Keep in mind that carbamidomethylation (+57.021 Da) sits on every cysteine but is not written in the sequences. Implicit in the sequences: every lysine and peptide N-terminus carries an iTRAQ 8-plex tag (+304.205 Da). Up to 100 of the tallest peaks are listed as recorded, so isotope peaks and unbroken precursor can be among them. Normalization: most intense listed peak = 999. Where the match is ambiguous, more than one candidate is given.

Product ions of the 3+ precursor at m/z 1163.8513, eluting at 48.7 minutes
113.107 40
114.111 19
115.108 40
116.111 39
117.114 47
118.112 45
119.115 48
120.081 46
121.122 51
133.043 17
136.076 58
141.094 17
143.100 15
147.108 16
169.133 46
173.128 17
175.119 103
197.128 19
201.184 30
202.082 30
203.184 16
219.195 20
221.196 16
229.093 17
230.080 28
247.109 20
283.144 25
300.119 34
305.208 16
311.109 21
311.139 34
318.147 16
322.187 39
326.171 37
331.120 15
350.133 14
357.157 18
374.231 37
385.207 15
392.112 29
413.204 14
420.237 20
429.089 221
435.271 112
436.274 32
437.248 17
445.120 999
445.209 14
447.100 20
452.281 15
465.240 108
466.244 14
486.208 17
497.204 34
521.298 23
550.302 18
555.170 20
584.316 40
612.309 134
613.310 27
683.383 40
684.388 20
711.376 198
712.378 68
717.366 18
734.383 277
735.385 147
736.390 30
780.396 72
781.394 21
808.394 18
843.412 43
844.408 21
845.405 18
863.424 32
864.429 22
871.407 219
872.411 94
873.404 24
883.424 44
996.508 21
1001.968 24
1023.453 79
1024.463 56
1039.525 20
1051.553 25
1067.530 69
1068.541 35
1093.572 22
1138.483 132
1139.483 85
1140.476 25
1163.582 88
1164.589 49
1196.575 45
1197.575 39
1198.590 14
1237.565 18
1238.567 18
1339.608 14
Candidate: CFVCPVEYNNDTNSFTVDCEPSDLFR
Est. probability: 99%
Competing matches: none in contention
Modified residues: only the fixed ones; Calculated mass: 3488.5266 Da; Bonds covered: 15 of 25; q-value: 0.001; From protein: Phosphatidate cytidylyltransferase 2 (Cds2, Q91XU8); Location: 285-310; Precursor neutral mass: 3488.532 Da
Fragment assignments:
113.107,tag reporter
114.111,tag reporter
115.108,tag reporter
116.111,tag reporter
117.114,tag reporter
118.112,tag reporter
119.115,tag reporter
121.122,tag reporter
133.043,Imm-C(cam)
136.076,Imm-Y
169.133,internal PV-CO
175.119,y1
197.128,internal PV
202.082,internal NS
229.093,internal NN
230.080,internal ND
300.119,internal PSD
305.208,whole tag
322.187,y2
326.171,internal PVE
331.120,internal NDT
357.157,internal VCP
413.204,internal PSDL
435.271,y3
436.274,y3 isotope
437.248,a1
465.240,b1
466.244,b1 isotope
486.208,internal CPVE
550.302,y4
584.316,a2
612.309,b2
613.310,b2 isotope
683.383,a3
684.388,a3 isotope
711.376,b3
712.378,b3 isotope
717.366,y6-NH3
734.383,y6
735.385,y6 isotope
736.390,y6 2nd isotope
843.412,a4
844.408,a4 isotope
845.405,a4 2nd isotope
863.424,y7
864.429,y7 isotope
871.407,b4
872.411,b4 isotope
873.404,b4 2nd isotope
1023.453,y8
1024.463,y8 isotope
1039.525,a6
1067.530,b6
1068.541,b6 isotope
1138.483,y9
1139.483,y9 isotope
1140.476,y9 2nd isotope
1196.575,b7
1197.575,b7 isotope
1198.590,b7 2nd isotope
1237.565,y10
1238.567,y10 isotope

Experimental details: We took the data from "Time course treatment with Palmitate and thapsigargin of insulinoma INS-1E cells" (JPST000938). Organism: Rattus rattus. Experimental condition: material: INS-1E insulinoma cells; strain: INS-1E. Proteolysis was carried out with trypsin. Instrument = LTQ Orbitrap Velos; fragmentation = HCD.